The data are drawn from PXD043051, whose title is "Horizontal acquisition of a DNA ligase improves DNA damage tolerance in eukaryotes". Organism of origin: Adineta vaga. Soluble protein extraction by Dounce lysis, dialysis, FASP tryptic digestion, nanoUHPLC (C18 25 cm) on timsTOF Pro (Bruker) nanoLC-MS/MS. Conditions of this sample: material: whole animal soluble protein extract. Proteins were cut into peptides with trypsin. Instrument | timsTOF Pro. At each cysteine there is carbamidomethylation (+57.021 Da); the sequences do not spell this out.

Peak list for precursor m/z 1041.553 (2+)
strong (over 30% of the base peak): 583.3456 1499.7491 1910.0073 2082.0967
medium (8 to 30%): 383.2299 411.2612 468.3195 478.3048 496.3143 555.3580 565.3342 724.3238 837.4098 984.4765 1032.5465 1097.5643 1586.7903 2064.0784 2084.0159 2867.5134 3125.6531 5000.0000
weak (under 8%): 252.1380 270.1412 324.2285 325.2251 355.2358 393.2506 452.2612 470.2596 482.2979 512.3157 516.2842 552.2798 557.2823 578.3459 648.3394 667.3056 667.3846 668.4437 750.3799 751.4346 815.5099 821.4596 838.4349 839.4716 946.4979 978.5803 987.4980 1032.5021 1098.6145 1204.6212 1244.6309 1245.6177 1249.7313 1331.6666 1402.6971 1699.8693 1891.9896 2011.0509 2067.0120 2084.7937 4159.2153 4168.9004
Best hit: ATPLLSPASFLFLGDYVDR
ID confidence: 0.80
Next best: ATPILSPASFLFLGDYVDR (confidence 0.15)
The I/L forms fit the peaks equally well.
Measured neutral mass: 2081.091 Da
Marked peaks (best match): [(252.1380, "b3-H2O"), (270.1412, "b3"), (324.2285, "PLL internal"), (355.2358, "a4"), (383.2299, "b4"), (411.2612, "PLLS internal"), (468.3195, "a5"), (478.3048, "b5-H2O"), (496.3143, "b5"), (516.2842, "PASFL internal"), (552.2798, "y4"), (565.3342, "b6-H2O"), (583.3456, "b6"), (667.3056, "y5"), (724.3238, "y6"), (750.3799, "y13^2"), (751.4346, "b8"), (837.4098, "y7"), (946.4979, "y17-H2O^2"), (984.4765, "y8"), (1032.5465, "precursor-H2O^2"), (1097.5643, "y9"), (1098.6145, "b11"), (1244.6309, "y10"), (1331.6666, "y11"), (1402.6971, "y12"), (1499.7491, "y13"), (1586.7903, "y14"), (1699.8693, "y15"), (1891.9896, "y17-H2O"), (1910.0073, "y17"), (2011.0509, "y18"), (2082.0967, "precursor")]